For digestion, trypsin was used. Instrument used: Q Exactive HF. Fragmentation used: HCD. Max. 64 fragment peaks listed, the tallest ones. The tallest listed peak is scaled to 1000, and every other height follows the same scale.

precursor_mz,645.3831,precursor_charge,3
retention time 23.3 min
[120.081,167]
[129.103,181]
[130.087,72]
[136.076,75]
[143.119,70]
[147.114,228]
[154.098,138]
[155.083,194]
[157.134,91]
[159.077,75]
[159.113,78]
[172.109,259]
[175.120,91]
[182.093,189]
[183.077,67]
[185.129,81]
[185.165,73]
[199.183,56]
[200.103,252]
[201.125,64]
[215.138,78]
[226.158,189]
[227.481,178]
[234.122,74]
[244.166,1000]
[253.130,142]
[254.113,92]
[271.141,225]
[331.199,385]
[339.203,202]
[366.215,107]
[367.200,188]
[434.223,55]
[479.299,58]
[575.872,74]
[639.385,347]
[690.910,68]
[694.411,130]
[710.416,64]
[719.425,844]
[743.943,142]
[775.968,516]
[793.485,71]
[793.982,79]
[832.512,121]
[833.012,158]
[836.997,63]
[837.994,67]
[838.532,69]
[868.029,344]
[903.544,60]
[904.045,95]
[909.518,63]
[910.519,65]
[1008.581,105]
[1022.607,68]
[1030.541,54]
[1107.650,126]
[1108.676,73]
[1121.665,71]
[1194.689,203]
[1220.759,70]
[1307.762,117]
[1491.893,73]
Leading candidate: QAALLGTEGVRPLVVVSPK (confident, 99%)
Chemical formula: C87H152N24O25
Matched intensity: 72%
Backbone bonds with an ion: 11 of 18
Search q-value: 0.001
Observed mass: 1933.127 Da
Stretches of unproven order: T7-E8, G9-R11, P12-V16
Annotation:
y(1)-H2O 129.10
y(1)-NH3 130.09
y(1) 147.11
internal AL-CO 157.13
internal GT 159.08
a(2) 172.11
b(2)-H2O 182.09
b(2)-NH3 183.08
internal AL 185.13
b(2) 200.10
y(2)-H2O 226.16
y(2) 244.17
b(3)-H2O 253.13
b(3)-NH3 254.11
b(3) 271.14
y(3) 331.20
b(4)-H2O 366.22
b(4)-NH3 367.20
b(5)-H2O 479.30
y(11) 2+ 575.87
prec-H2O 3+ 639.39
y(13) 2+ 690.91
b(14)-H2O 2+ 694.41
y(14)-H2O 2+ 710.42
y(14) 2+ 719.43
b(15)-H2O 2+ 743.94
y(15) 2+ 775.97
b(16)-H2O 2+ 793.49
b(16)-H2O 2+ iso1 793.98
y(16) 2+ 832.51
y(16) 2+ iso1 833.01
b(17)-H2O 2+ 837.00
y(8) 838.53
y(17) 2+ 868.03
y(18) 2+ 903.54
y(18) 2+ iso1 904.05